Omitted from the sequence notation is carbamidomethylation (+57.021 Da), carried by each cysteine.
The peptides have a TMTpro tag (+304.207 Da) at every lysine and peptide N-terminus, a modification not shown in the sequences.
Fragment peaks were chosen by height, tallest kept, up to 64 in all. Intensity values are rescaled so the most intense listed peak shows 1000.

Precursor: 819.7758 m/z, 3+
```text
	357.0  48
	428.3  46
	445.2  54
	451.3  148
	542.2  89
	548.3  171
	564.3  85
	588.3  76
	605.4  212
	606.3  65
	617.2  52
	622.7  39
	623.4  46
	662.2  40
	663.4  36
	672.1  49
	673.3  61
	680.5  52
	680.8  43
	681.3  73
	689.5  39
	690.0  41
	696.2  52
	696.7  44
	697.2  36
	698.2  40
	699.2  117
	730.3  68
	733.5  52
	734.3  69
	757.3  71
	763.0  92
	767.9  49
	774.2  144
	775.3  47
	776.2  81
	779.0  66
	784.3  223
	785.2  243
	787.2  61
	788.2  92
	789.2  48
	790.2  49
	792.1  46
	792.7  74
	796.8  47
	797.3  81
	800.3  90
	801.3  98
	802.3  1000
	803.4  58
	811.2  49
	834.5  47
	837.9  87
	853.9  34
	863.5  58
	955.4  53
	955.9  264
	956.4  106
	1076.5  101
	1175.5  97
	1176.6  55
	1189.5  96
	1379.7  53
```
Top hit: SLEENQAVSFDVTQGPK
Estimated probability: 90%
Modifications: only the fixed ones | Chemical formula: C95[13C]14H175N23[15N]4O36 | Theoretical neutral mass: 2456.3044 Da | Precursor error: +0.5 ppm | Explained intensity: 22% | Taxon: Streptomyces formicae | Measured neutral mass: 2456.306 Da | Residues whose order the peaks leave open: S1-A7, S9-D11
Fragment annotation: 451.3 -> y1, 548.3 -> y2, 605.4 -> y3, 622.7 -> b9-H2O^2, 733.5 -> y4, 763.0 -> b11^2, 834.5 -> y5, 853.9 -> b13-H2O^2, 955.9 -> b15^2, 1076.5 -> b7, 1175.5 -> b8, 1176.6 -> b8 13C

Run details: organism=Streptomyces formicae. The sample: material: whole-cell biomass; medium: SFM agar; time: 5 days growth. Digestion of the proteins employed trypsin. Fragmentation: CID; instrument: Orbitrap Eclipse. Fragments were measured at unit resolution, so match them within 0.5 m/z.